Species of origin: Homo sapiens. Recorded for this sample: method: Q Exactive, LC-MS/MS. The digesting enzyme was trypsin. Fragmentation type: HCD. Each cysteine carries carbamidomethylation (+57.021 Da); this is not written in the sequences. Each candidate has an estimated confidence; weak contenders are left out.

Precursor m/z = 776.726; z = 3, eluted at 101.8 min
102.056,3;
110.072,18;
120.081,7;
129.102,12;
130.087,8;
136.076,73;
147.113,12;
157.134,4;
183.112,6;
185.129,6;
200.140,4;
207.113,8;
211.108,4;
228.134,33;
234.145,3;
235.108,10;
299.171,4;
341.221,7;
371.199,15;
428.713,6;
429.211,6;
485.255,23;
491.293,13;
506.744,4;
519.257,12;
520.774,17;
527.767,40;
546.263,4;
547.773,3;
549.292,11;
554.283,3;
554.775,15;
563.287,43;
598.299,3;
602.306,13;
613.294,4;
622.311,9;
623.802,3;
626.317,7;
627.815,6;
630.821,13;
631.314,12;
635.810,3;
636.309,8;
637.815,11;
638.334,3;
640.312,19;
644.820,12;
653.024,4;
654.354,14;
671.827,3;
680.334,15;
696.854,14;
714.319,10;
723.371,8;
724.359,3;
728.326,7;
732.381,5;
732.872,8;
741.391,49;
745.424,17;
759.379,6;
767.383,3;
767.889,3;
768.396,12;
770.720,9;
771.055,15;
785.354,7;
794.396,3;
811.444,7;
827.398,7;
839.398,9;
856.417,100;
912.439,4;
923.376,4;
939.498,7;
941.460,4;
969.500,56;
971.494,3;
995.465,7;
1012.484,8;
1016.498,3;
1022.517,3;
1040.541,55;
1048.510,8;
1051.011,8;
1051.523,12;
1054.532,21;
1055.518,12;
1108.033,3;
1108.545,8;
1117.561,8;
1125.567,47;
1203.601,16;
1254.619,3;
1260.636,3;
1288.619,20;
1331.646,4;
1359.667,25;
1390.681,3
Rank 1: LNIARNEQDAYAIN(+0.98)SYTRSK, very high
PTMs: deamidation on N14
Monoisotopic mass: 2327.1506 Da
Share of listed intensity explained: 75%
Cleavages seen: 15 of 19
From protein: Acetyl-CoA acetyltransferase, mitochondrial (ACAT1, P24752)
Location: 204-223
Organism: Homo sapiens
Residues the ladder does not order: A4-E7, T17-R18
Annotation: 147.113 y1 | 234.145 y2 | 491.293 y4 | 654.354 y5 | 741.391 y6 | 371.199 y6^2 | 856.417 y7 | 428.713 y7^2 | 969.500 y8 | 485.255 y8^2 | 1040.541 y9 | 520.774 y9^2 | 1203.601 y10 | 602.306 y10^2 | 637.815 y11^2 | 1051.011 y18^2 | 1108.033 y19^2 | 228.134 b2 | 341.221 b3 | 811.444 b7 | 939.498 b8 | 1054.532 b9 | 527.767 b9^2 | 1125.567 b10 | 563.287 b10^2 | 1288.619 b11 | 644.820 b11^2 | 1359.667 b12 | 680.334 b12^2 | 794.396 b14^2 | 129.102 y1-H2O | 130.087 y1-NH3 | 723.371 y6-H2O | 724.359 y6-NH3 | 839.398 y7-NH3 | 1022.517 y9-H2O | 211.108 b2-NH3 | 519.257 b9-NH3^2 | 1108.545 b10-NH3 | 554.283 b10-H2O^2 | 554.775 b10-NH3^2 | 635.810 b11-H2O^2 | 636.309 b11-NH3^2 | 671.827 b12-NH3^2 | 200.140 a2 | 1260.636 a11 | 770.720 precursor-H2O^3 | 771.055 precursor-NH3^3 | 157.134 int(IA-CO) | 185.129 int(IA) | 207.113 int(AY-CO) | 235.108 int(AY) | 299.171 int(NIA) | 102.056 E immonium | 136.076 Y immonium | 429.211 y7^2 M+1